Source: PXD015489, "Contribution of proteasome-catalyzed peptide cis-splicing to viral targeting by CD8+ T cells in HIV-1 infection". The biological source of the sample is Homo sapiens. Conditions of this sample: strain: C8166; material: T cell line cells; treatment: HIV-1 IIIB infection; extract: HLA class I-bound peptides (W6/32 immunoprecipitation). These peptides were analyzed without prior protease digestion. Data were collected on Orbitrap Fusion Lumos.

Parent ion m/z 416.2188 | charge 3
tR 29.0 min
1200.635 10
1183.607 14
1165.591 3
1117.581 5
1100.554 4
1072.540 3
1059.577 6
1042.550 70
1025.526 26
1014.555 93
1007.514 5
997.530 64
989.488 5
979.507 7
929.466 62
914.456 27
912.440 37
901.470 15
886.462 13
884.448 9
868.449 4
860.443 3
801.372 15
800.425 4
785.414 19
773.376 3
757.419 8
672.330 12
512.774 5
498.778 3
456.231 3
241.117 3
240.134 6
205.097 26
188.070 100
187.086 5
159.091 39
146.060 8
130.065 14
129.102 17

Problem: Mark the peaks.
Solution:
159.091  imm W
187.086  y1-H2O
205.097  y1
240.134  b2-H2O
241.117  b2-NH3
456.231  b7-H2O++
512.774  b8-H2O++
800.425  b6
901.470  a7
912.440  b7-NH3
929.466  b7
1014.555  a8
1025.526  b8-NH3
1042.550  b8

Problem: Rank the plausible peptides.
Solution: KEKEREELW
Estimated confidence: secure, 99%